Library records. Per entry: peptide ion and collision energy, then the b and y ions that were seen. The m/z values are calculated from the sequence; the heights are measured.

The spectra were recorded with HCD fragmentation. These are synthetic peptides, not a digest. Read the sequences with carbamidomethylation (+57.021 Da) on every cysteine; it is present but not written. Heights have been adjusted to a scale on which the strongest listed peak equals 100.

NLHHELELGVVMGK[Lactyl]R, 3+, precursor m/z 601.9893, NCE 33
<peaks>
175.119 = 91 = y1+
228.134 = 21 = b2+
316.151 = 9 = b5++
365.193 = 9 = b3+
372.693 = 17 = b6++
375.235 = 4 = y2+
432.257 = 50 = y3+
437.214 = 24 = b7++
493.756 = 8 = b8++
502.252 = 9 = b4+
522.267 = 50 = b9++
563.297 = 98 = y4+
571.801 = 8 = b10++
621.336 = 28 = b11++
631.295 = 25 = b5+
662.365 = 100 = y5+
744.379 = 13 = b6+
761.434 = 22 = y6+
818.455 = 62 = y7+
873.421 = 34 = b7+
931.539 = 26 = y8+
986.505 = 14 = b8+
1043.527 = 49 = b9+
1142.595 = 13 = b10+
</peaks>

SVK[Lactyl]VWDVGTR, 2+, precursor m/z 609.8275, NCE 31
<peaks>
175.119 = 19 = y1+
187.108 = 23 = b2+
276.167 = 4 = y2+
333.188 = 16 = y3+
367.185 = 2 = y6++
387.224 = 62 = b3+
432.257 = 37 = y4+
486.292 = 6 = b4+
516.777 = 13 = y8++
522.772 = 1 = b9++
547.283 = 22 = y5+
566.311 = 2 = y9++
672.372 = 2 = b5+
733.363 = 100 = y6+
832.431 = 72 = y7+
886.467 = 1 = b7+
1032.547 = 54 = y8+
</peaks>

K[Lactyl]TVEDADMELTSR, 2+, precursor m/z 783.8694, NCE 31
<peaks>
175.119 = 43 = y1+
262.151 = 27 = y2+
302.171 = 85 = b2+
363.199 = 25 = y3+
401.239 = 32 = b3+
426.200 = 4 = y7++
476.283 = 28 = y4+
530.282 = 11 = b4+
546.232 = 3 = b9++
605.325 = 11 = y5+
645.309 = 24 = b5+
716.346 = 2 = b6+
736.366 = 32 = y6+
831.373 = 6 = b7+
851.393 = 25 = y7+
922.430 = 46 = y8+
1037.457 = 79 = y9+
1166.499 = 100 = y10+
1265.568 = 58 = y11+
1366.615 = 20 = y12+
1392.620 = 5 = b12+
</peaks>

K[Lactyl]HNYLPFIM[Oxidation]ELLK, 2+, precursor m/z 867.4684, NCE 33
<peaks>
147.113 = 13 = y1+
260.197 = 13 = y2+
338.182 = 100 = b2+
373.281 = 4 = y3+
413.216 = 3 = b6++
452.225 = 24 = b3+
486.751 = 3 = b7++
502.324 = 6 = y4+
543.293 = 4 = b8++
615.289 = 25 = b4+
616.810 = 3 = b9++
649.359 = 7 = y5+
728.373 = 39 = b5+
762.443 = 3 = y6+
767.410 = 10 = y12++
972.494 = 15 = b7+
1006.564 = 36 = y8+
1085.578 = 9 = b8+
1119.648 = 11 = y9+
1282.712 = 5 = y10+
1361.656 = 4 = b10+
1396.755 = 12 = y11+
</peaks>

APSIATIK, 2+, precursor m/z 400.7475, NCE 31
<peaks>
147.113 = 48 = y1+
169.097 = 24 = b2+
256.129 = 4 = b3+
260.197 = 23 = y2+
361.245 = 2 = y3+
365.229 = 100 = y7++
432.282 = 12 = y4+
541.298 = 1 = b6+
545.366 = 11 = y5+
632.398 = 53 = y6+
654.382 = 1 = b7+
729.451 = 13 = y7+
</peaks>

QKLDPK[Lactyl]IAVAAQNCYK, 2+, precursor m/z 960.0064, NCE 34
<peaks>
147.113 = 49 = y1+
257.161 = 37 = b2+
310.176 = 52 = y2+
370.245 = 100 = b3+
485.272 = 95 = b4+
895.525 = 28 = b7+
966.562 = 30 = b8+
1065.630 = 24 = b9+
</peaks>

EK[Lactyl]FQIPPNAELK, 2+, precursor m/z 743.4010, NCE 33
<peaks>
147.113 = 5 = y1+
260.197 = 2 = y2+
330.166 = 17 = b2+
460.277 = 1 = y4+
477.234 = 6 = b3+
574.320 = 1 = y5+
605.293 = 4 = b4+
671.372 = 9 = y6+
718.377 = 1 = b5+
768.425 = 100 = y7+
881.509 = 13 = y8+
1009.568 = 2 = y9+
1156.636 = 9 = y10+
</peaks>

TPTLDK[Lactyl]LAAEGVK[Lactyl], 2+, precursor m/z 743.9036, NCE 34
<peaks>
199.108 = 100 = b2+
219.134 = 24 = y1+
300.155 = 42 = b3+
413.239 = 26 = b4+
528.266 = 90 = b5+
728.383 = 43 = b6+
841.467 = 86 = b7+
</peaks>

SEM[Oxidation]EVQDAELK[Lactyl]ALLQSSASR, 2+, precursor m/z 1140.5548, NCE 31
<peaks>
175.119 = 21 = y1+
217.082 = 9 = b2+
262.151 = 18 = y2+
333.188 = 19 = y3+
364.117 = 24 = b3+
420.220 = 23 = y4+
493.160 = 79 = b4+
507.252 = 76 = y5+
592.228 = 44 = b5+
635.311 = 77 = y6+
674.800 = 1 = b11++
710.319 = 3 = b12++
720.287 = 11 = b6+
723.402 = 1 = y13++
748.395 = 84 = y7+
823.403 = 1 = b14++
835.314 = 6 = b7+
861.479 = 55 = y8+
894.479 = 1 = y16++
906.351 = 11 = b8+
932.516 = 100 = y9+
974.464 = 1 = b17++
1035.394 = 11 = b9+
1132.632 = 61 = y10+
1148.478 = 19 = b10+
1245.716 = 35 = y11+
1348.594 = 3 = b11+
1374.759 = 34 = y12+
1419.631 = 5 = b12+
1445.796 = 20 = y13+
1532.715 = 4 = b13+
1560.823 = 29 = y14+
1645.799 = 1 = b14+
1688.881 = 36 = y15+
1787.950 = 8 = y16+
1860.890 = 1 = b16+
1916.992 = 3 = y17+
</peaks>